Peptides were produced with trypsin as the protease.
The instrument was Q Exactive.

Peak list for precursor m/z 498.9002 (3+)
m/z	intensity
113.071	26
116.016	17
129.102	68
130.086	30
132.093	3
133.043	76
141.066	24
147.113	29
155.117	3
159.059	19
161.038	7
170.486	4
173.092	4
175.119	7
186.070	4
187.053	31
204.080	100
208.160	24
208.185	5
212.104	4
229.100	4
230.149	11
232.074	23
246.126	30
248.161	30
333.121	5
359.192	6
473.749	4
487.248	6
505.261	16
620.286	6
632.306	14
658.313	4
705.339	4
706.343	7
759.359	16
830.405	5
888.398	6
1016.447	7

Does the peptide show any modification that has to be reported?
Yes, the peptide has carbamidomethylation on C1.

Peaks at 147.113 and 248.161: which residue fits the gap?
The step is 101.048; threonine (T) has residue mass 101.048 and matches it.

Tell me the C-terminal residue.
K, lysine.

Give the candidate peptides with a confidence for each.
* C[Carbamidomethyl]ATSERGLDEQTK (0.99)

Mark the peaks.
129.102 is y1-H2O; 130.086 is y1-NH3; 133.043 is a1; 147.113 is y1; 173.092 is AT internal; 204.080 is a2; 230.149 is y2-H2O; 232.074 is b2; 248.161 is y2; 333.121 is b3; 359.192 is y3-NH3; 473.749 is y8²⁺; 487.248 is y4-H2O; 505.261 is y4; 620.286 is y5; 632.306 is y11²⁺

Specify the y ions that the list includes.
y1, y2, y4, y5, y8 and y11.

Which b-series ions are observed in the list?
b2 and b3.

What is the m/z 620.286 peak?
m/z 620.286 is y5: the last 5 residues (DEQTK), charge 1+.

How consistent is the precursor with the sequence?
The theoretical m/z is 498.9000, which gives an error of +0.5 ppm.